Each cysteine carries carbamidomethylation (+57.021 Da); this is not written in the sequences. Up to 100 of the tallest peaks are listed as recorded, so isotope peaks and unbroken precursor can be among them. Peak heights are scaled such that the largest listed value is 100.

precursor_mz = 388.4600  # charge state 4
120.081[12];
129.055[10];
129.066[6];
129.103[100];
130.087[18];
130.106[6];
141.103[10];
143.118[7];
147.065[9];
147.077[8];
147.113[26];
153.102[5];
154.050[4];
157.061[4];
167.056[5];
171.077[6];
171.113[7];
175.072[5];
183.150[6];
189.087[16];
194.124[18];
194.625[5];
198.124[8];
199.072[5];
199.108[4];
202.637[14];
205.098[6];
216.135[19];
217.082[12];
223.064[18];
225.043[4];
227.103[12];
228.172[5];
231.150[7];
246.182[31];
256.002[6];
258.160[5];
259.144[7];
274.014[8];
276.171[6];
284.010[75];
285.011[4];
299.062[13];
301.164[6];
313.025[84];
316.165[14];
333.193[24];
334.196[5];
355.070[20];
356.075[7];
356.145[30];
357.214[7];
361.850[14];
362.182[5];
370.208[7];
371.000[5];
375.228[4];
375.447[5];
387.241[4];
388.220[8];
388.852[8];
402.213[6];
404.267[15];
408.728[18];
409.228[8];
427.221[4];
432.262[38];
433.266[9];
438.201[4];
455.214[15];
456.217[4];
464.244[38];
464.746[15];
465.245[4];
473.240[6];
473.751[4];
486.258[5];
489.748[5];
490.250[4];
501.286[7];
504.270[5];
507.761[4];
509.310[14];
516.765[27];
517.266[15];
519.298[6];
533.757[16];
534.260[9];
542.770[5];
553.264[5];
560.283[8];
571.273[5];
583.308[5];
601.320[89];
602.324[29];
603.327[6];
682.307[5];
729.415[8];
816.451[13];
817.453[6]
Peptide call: KFGVSSESKPEEVK [90%]
Modified residues: none; Chemical formula: C68H111N17O24; Precursor mass error: +7.8 ppm; Cleavages seen: 11 of 13; Protein: Nuclear pore complex protein Nup153 (NUP153, P49790); Protein positions: 960-973; Protein's organism: Homo sapiens; Residues whose order the peaks leave open: K1-F2, S6-E7
Interpreted peaks: immonium F 120.08, y1-H2O 129.10, y1-NH3 130.09, y1-H2O isotope 130.11, y1 147.11, y2-H2O 228.17, y2 246.18, b2-H2O 258.16, b2-NH3 259.14, b2 276.17, y5++ 301.16, b3-NH3 316.17, b3 333.19, b3 isotope 334.20, internal-PEE 356.15, y3-H2O 357.21, y3 375.23, a4 404.27, y7++ 408.73, y7++ isotope 409.23, b4 432.26, b4 isotope 433.27, internal-PEEV 455.21, internal-PEEV isotope 456.22, y8-H2O++ 464.24, y8-H2O++ isotope 464.75, y8-H2O++ 2nd isotope 465.25, y4-H2O 486.26, b5-H2O 501.29, y4 504.27, y9-H2O++ 507.76, y9++ 516.77, y9++ isotope 517.27, b5 519.30, y10++ 560.28, y5-H2O 583.31, y5 601.32, y5 isotope 602.32, y5 2nd isotope 603.33, y6 729.42, y7 816.45, y7 isotope 817.45

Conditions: The sample derives from Homo sapiens. The peptide ions were fragmented by HCD.